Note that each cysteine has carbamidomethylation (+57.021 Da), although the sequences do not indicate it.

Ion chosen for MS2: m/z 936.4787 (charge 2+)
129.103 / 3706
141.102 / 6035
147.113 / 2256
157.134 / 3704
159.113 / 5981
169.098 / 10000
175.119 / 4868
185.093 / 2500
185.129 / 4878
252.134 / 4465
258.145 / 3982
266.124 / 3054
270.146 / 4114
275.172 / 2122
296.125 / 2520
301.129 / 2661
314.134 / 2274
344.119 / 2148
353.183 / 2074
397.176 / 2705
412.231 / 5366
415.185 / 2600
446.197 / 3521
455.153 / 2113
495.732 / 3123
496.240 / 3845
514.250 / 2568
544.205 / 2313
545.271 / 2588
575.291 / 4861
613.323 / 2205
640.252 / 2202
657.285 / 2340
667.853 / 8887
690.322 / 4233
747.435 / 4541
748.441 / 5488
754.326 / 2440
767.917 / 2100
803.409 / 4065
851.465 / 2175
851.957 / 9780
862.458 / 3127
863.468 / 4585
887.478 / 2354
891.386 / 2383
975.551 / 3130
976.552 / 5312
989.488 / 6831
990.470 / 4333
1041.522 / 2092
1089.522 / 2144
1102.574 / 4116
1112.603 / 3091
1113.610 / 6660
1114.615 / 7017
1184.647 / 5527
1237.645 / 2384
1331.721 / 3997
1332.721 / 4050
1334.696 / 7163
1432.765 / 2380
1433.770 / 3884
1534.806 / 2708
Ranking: {"IAENNDLLWLDYHQK": 0.99}
Modifications: none
Mass error: +11.5 ppm
Cleavages seen: 10 of 14
Organism: Felis catus
Observed mass: 1870.943 Da
Order taken from the database: I1-A2, E3-D6
Annotated peaks: 989.488 (y7); 412.231 (y3); 185.129 (b2); 575.291 (y4); 690.322 (y5); 1102.574 (y8); 803.409 (y6); 258.145 (y2-17); 129.103 (y1-18); 157.134 (a2); 657.285 (b6); 147.113 (y1); 640.252 (b6-17); 344.119 (internal-NND); 275.172 (y2)

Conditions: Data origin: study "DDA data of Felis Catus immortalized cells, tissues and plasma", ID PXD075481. Organism(s): Felis catus. Recorded for this sample: material: brain tissue; health: healthy. enzyme=trypsin. The spectra come from Q Exactive HF, and fragmentation was by HCD.